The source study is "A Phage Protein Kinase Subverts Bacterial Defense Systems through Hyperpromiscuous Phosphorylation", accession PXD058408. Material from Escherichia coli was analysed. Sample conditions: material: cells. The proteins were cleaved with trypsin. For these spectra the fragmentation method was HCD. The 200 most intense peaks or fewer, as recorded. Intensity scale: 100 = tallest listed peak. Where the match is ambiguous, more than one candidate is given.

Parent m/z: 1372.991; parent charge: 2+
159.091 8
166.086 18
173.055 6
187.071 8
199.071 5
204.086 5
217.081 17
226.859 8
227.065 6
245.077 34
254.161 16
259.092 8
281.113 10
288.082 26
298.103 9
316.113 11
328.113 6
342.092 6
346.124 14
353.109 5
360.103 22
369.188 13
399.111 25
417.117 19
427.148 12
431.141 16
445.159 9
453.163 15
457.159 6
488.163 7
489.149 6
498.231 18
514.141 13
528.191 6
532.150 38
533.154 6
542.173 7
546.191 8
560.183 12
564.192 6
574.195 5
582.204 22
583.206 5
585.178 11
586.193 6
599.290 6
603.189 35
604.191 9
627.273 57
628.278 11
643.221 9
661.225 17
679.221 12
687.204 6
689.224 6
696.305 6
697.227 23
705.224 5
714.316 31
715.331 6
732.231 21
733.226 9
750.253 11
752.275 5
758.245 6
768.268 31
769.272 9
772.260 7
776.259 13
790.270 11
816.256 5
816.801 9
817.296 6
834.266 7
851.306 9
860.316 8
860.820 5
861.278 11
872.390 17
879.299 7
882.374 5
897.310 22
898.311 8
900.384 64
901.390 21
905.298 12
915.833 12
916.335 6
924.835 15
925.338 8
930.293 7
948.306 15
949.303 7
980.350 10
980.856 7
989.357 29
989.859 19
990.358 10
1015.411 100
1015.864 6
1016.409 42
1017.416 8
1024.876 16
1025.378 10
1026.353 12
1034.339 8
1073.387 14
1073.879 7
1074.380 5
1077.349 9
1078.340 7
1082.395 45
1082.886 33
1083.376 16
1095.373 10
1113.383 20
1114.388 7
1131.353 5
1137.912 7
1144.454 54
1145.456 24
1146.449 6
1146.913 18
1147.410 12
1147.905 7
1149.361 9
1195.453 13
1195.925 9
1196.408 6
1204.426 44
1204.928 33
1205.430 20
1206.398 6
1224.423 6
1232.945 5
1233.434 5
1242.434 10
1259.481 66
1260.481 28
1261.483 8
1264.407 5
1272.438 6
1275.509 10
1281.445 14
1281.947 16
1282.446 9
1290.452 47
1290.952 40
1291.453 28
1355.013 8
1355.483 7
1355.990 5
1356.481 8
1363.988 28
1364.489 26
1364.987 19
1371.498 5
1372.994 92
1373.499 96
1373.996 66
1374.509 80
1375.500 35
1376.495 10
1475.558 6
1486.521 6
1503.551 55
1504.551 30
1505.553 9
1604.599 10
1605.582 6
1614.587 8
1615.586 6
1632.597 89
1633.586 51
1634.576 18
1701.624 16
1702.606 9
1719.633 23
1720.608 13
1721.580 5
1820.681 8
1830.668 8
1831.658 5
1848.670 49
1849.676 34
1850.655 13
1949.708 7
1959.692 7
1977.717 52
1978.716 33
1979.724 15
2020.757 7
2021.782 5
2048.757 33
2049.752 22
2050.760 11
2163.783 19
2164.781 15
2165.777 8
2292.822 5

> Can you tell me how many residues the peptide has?
It contains 23 residues.

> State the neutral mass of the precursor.
(m/z − 1.00728) × 2 = 2743.967 Da.

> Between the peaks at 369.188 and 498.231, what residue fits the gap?
The interval measures 129.043 and matches glutamate (E), residue mass 129.043.

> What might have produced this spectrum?
PRDEESWDEDDEESEEADEDGDF
Est. probability: 0.99

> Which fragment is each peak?
Imm-W at 159.091 | y1 at 166.086 | int DG at 173.055 | int AD at 187.071 | int ES-18 at 199.071 | int ES at 217.081 | int DE-18 at 227.065 | int DE at 245.077 | b2 at 254.161 | int EE at 259.092 | y2 at 281.113 | int DGD at 288.082 | int EAD-18 at 298.103 | int EAD at 316.113 | int EES-18 at 328.113 | int DED-18 at 342.092 | int EES at 346.124 | int DED at 360.103 | b3 at 369.188 | int ADED at 431.141 | int EEAD at 445.159 | y4 at 453.163 | int EDDE at 489.149 | b4 at 498.231 | y5-18 at 564.192 | y5 at 582.204 | y5 M+1 at 583.206 | b5 at 627.273 | b5 M+1 at 628.278 | y6-18 at 679.221 | y6 at 697.227 | y7-18 at 750.253 | b12^2 at 752.275 | y7 at 768.268 | y7 M+1 at 769.272 | b13^2 at 816.801 | b13^2 M+1 at 817.296 | b14-18^2 at 851.306 | b14^2 at 860.316 | b14^2 M+1 at 860.820 | a7 at 872.390 | y8-18 at 879.299 | b7-18 at 882.374 | y8 at 897.310 | y8 M+1 at 898.311 | b7 at 900.384 | b7 M+1 at 901.390 | b15-18^2 at 915.833 | b15-18^2 M+1 at 916.335 | b15^2 at 924.835 | b15^2 M+1 at 925.338 | b16-18^2 at 980.350 | b16-18^2 M+1 at 980.856 | b16^2 at 989.357 | b16^2 M+1 at 989.859 | b16^2 M+2 at 990.358 | b8 at 1015.411 | b17-18^2 at 1015.864 | b8 M+1 at 1016.409 | b8 M+2 at 1017.416 | b17^2 at 1024.876 | b17^2 M+1 at 1025.378 | y9 at 1026.353 | b18-18^2 at 1073.387 | b18^2 at 1082.395 | y10-18 at 1095.373 | y10 at 1113.383 | y10 M+1 at 1114.388 | b19-18^2 at 1137.912 | b9 at 1144.454 | b9 M+1 at 1145.456 | b19^2 at 1146.913 | b19^2 M+1 at 1147.410 | b19^2 M+2 at 1147.905 | b20^2 at 1204.426 | b20^2 M+1 at 1204.928 | b20^2 M+2 at 1205.430 | y11-18 at 1224.423 | b21^2 at 1232.945 | y11 at 1242.434 | b10 at 1259.481 | b10 M+1 at 1260.481 | b10 M+2 at 1261.483 | b22-18^2 at 1281.445 | b22-18^2 M+1 at 1281.947 | b22-18^2 M+2 at 1282.446 | b22^2 at 1290.452 | b22^2 M+1 at 1290.952 | b22^2 M+2 at 1291.453 | p-18^2 at 1363.988 | p-18^2 M+1 at 1364.489 | p-18^2 M+2 at 1364.987 | p^2 at 1372.994 | p^2 M+1 at 1373.499 | p^2 M+2 at 1373.996 | p^2 M+3 at 1374.509 | a12 at 1475.558 | b12 at 1503.551 | b12 M+1 at 1504.551 | b12 M+2 at 1505.553 | a13 at 1604.599 | b13-18 at 1614.587 | b13-18 M+1 at 1615.586 | b13 at 1632.597 | b14-18 at 1701.624 | b14-17 at 1702.606 | b14 at 1719.633 | a15 at 1820.681 | b15-18 at 1830.668 | b15-18 M+1 at 1831.658 | b15 at 1848.670 | b15 M+1 at 1849.676 | a16 at 1949.708 | b16-18 at 1959.692 | b16 at 1977.717 | b16 M+1 at 1978.716 | b16 M+2 at 1979.724 | a17 at 2020.757 | b17 at 2048.757 | b17 M+1 at 2049.752 | b17 M+2 at 2050.760 | b18 at 2163.783 | b18 M+1 at 2164.781 | b18 M+2 at 2165.777 | b19 at 2292.822

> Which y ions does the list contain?
y1, y2, y4, y5, y6, y7, y8, y9, y10 and y11.

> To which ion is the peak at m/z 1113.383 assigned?
What appears at m/z 1113.383 is y10, namely the last 10 residues (SEEADEDGDF), charge 1+.

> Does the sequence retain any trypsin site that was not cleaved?
1 left uncut: after R2.

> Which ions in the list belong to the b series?
b2, b3, b4, b5, b7, b8, b9, b10, b12, b13, b14, b15, b16, b17, b18, b19, b20, b21 and b22.